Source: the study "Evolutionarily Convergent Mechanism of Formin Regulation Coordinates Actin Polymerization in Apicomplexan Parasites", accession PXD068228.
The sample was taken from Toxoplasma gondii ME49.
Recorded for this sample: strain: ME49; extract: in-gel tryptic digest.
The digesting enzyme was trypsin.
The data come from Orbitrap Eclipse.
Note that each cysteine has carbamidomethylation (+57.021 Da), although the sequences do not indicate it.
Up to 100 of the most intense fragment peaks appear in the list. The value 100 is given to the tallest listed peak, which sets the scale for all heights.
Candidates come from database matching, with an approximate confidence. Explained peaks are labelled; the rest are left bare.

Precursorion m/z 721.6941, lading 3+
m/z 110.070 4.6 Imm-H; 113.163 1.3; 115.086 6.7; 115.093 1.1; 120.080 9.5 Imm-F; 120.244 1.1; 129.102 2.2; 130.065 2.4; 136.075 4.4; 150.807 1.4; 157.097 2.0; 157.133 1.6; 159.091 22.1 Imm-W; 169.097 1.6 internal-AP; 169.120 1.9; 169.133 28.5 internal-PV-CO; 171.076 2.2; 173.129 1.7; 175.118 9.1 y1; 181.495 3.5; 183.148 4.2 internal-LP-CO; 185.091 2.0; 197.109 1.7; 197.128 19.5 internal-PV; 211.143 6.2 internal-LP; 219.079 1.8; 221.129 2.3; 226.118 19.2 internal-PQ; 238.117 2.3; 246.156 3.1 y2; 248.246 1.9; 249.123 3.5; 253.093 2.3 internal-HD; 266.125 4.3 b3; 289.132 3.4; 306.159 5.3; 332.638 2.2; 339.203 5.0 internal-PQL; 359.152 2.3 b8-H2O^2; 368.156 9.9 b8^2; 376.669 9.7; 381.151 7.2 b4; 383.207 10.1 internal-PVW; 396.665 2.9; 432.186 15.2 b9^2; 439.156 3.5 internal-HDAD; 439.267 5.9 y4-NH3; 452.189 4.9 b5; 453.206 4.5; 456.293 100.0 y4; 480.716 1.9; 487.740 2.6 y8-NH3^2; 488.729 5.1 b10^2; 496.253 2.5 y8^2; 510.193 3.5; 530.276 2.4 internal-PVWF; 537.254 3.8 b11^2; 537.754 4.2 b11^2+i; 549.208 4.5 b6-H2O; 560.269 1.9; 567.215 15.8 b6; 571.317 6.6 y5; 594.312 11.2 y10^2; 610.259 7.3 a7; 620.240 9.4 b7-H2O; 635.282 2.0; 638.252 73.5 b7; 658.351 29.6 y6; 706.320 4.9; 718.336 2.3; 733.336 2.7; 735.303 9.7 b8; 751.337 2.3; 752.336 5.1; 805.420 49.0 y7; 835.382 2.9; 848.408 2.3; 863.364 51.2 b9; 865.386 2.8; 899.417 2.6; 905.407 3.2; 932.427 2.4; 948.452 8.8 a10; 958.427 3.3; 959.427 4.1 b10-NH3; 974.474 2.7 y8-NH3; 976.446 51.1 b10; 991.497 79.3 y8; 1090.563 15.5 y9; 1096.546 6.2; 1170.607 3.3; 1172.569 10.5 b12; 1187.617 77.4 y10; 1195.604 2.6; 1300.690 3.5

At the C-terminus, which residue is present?
Arginine (R).

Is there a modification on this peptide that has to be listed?
None.

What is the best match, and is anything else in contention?
GAHDADAPQLPVWFSDPLAR
Reliability: secure, 99%

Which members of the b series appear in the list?
b3, b4, b5, b6, b7, b8, b9, b10, b11 and b12.